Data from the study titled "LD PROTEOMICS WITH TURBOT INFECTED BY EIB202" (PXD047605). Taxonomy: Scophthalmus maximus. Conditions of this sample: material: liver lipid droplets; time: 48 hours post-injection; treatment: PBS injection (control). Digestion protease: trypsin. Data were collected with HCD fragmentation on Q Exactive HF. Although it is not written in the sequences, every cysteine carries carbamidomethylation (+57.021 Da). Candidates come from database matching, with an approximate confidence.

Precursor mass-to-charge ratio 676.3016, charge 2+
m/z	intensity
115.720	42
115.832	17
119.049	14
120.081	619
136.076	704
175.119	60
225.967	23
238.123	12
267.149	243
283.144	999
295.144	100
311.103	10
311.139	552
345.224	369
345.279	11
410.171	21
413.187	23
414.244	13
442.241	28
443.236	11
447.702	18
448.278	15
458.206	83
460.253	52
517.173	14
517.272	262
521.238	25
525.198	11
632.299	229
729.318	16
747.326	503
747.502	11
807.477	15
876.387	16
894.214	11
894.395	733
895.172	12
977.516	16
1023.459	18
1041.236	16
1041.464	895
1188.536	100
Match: YFFFDDGN[Deamidated]GLR
Probability: 99%
Chemical formula: C64H82N14O19; Error: +0.4 ppm; Backbone bonds with an ion: 9 of 10; Protein: Signal peptidase complex subunit 3 (F2P81_010831, A0A6A4SWP1); Measured neutral mass: 1350.589 Da; Stretches of unproven order: G9-L10
Annotation: 120.081 imm(F) | 136.076 imm(Y) | 175.119 y1 | 267.149 internal-FF-CO | 283.144 a2 | 295.144 internal-FF | 311.139 b2 | 345.224 y3 | 410.171 internal-FFD | 442.241 y4-H2O | 447.702 y8++ | 458.206 b3 | 460.253 y4 | 517.272 y5 | 521.238 y9++ | 525.198 internal-FFDD | 632.299 y6 | 729.318 y7-H2O | 747.326 y7 | 876.387 y8-H2O | 894.395 y8 | 1023.459 y9-H2O | 1041.464 y9 | 1188.536 y10